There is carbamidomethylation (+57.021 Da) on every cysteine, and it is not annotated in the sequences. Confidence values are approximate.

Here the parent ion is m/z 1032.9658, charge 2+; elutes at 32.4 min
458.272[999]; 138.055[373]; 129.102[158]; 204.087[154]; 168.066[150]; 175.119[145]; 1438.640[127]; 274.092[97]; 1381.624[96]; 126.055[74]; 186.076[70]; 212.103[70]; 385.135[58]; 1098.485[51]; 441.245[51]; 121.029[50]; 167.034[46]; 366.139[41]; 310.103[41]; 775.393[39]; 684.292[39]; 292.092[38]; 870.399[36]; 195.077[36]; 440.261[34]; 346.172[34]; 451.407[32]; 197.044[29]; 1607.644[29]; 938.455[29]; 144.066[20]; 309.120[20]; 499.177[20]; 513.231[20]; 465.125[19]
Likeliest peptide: NPDGDKGPWCYTTDPSVR (confidence 0.90)
Calculated monoisotopic mass: 2063.9007 Da
Precursor error: +7.9 ppm
Intensity explained: 58%
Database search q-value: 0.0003
Source protein: Plasminogen (PLG, A0A9L0SQ87)
Labelled peaks: 458.272 y4+, 175.119 y1+, 1438.640 y12+, 1381.624 y11+, 212.103 b2+, 385.135 internal PDGD, 1098.485 y9+, 441.245 y4-NH3+, 366.139 b4-H2O+, 310.103 b3-NH3+, 775.393 y7+, 684.292 b7+, 195.077 b2-NH3+, 440.261 y4-H2O+, 1607.644 b14+, 938.455 y8+, 309.120 b3-H2O+, 499.177 b5+, 513.231 internal PDGDK

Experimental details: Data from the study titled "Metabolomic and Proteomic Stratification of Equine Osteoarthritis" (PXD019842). Origin (species): Equus caballus. Proteins were subjected to digestion with trypsin. Instrument: Q Exactive.